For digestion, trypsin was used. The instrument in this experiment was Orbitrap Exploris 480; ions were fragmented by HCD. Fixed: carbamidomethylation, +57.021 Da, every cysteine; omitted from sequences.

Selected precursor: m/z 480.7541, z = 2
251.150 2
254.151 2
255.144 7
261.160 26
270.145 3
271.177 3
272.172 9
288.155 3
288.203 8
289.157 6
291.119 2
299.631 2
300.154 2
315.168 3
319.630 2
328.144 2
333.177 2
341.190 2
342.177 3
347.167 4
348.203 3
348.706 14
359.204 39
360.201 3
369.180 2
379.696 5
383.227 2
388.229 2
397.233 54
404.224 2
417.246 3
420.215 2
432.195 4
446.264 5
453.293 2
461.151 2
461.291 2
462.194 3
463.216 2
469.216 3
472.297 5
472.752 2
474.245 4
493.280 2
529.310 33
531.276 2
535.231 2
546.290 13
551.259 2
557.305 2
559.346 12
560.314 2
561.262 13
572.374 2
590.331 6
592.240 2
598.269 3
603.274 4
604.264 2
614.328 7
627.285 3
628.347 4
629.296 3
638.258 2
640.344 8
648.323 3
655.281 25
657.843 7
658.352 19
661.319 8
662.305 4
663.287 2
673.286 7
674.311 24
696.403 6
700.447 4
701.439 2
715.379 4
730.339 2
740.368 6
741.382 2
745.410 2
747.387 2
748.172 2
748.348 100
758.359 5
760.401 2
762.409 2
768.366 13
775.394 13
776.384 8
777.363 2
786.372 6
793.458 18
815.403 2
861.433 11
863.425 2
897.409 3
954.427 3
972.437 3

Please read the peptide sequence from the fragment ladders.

Precursor record: m/z 480.7541 | charge 2+ | neutral mass 959.494 Da.

Here is the y series, read from the C-terminus and starting from water plus a proton (19.018):
y2 288.203: +269.185 = a gap that may be L/I + R (this step gives no order)
y3 417.246: +129.043 = E
y4 546.290: +129.044 = E
y5 661.319: +115.029 = D
y6 748.348: +87.029 = S
y7 861.433: +113.085 = L/I
From the end of the y ladder to the whole peptide (MH+): 99.07 = V

So far the sequence reads VLSDEE<269.185>, with masses in place of the unread parts. Each L may be isoleucine.

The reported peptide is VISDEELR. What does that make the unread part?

269.185 Da is LR, whose residues add up to 269.185.
The whole peptide comes to 959.492 Da, against 959.494 measured.

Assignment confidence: 99%
Fragment matches:
ion	m/z
y2-NH3	271.18
y2	288.20
y3	417.25
internal-SDEE	461.15
y4	546.29
y5	661.32
y6-H2O	730.34
y6	748.35
y7	861.43